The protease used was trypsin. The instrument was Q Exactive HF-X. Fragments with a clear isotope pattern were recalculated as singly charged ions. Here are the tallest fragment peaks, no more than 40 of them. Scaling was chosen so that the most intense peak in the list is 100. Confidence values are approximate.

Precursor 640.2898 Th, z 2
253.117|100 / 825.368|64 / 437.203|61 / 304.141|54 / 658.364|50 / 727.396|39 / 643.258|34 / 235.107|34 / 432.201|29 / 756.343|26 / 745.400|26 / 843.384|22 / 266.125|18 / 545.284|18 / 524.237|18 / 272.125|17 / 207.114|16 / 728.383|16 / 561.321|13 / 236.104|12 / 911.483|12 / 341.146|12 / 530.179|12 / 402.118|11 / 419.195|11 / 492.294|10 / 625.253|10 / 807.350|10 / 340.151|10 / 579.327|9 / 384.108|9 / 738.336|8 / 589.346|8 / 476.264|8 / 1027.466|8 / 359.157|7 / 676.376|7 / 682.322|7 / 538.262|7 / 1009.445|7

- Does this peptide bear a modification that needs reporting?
  Yes, the following: phosphorylation on S1.

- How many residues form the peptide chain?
  Residue count: 11.

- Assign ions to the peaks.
  253.117 y2 +SF, 340.151 y3 +S, 437.203 y4 +P, 524.237 y5 +S, 402.118 b3 +S[Phospho]PH, 530.179 b4 +Q, 643.258 b5 +L, 756.343 b6 +L, 843.384 b7 +S, 1027.466 b9 +PS, 235.107 y2-18, 419.195 y4-18, 304.141 b3-98, 384.108 b3-18, 432.201 b4-98, 545.284 b5-98, 625.253 b5-18, 658.364 b6-98, 738.336 b6-18, 745.400 b7-98, 825.368 b7-18, 1009.445 b9-18, 266.125 internal-HQ, 272.125 internal-SPS, 359.157 internal-SPSS, 476.264 internal-PHQL, 492.294 internal-HQLL, 589.346 internal-PHQLL, 676.376 internal-PHQLLS

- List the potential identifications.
  - S[Phospho]PHQLLSPSSF, probability 99%

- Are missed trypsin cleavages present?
  None were missed.

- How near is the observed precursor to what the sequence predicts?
  The mass error is +0.4 ppm, as the calculated m/z is 640.2896.

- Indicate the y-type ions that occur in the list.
  y2, y3, y4 and y5.

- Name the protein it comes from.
  DNA polymerase alpha subunit B (POLA2, Q14181), residues 141 to 151.